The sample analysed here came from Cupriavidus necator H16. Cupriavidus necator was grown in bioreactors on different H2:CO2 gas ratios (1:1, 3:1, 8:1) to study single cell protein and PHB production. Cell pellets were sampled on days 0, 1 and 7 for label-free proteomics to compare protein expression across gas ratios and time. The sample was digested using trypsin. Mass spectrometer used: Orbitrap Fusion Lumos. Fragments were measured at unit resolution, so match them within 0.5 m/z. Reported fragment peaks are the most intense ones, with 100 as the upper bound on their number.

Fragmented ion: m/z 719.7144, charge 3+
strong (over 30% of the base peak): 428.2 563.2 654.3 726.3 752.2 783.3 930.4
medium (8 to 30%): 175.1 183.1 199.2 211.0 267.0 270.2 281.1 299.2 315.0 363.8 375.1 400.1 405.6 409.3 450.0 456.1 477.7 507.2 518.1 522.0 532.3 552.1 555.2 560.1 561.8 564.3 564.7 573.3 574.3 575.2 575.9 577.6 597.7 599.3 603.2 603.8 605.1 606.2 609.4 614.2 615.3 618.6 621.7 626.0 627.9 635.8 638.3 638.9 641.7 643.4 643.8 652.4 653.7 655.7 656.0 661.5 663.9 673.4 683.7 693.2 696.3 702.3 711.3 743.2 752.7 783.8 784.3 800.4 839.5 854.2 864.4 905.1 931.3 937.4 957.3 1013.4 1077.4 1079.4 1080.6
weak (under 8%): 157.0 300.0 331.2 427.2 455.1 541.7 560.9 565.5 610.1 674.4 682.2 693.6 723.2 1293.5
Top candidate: IIKAEVPLSEM(+15.99)FGYSTSLR
Estimated probability: 0.99
Could also be: none
Modified residues: oxidation on M11
Precursor error: +1.2 ppm
Intensity explained: 33%
Bond coverage: 12 of 18
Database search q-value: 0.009
Organism: Cupriavidus necator
Peak labels: 157.0 [y1-H2O], 175.1 [y1], 199.2 [a2], 375.1 [y3], 555.2 [b5], 563.2 [y5], 564.3 [y5 M+1], 603.8 [y10(2+)], 614.2 [b11(2+)], 654.3 [b6], 682.2 [y18(3+)], 726.3 [y6], 752.2 [y13(2+)], 783.3 [y7], 864.4 [b8], 930.4 [y8], 931.3 [y8 M+1], 1077.4 [y9], 1293.5 [y11]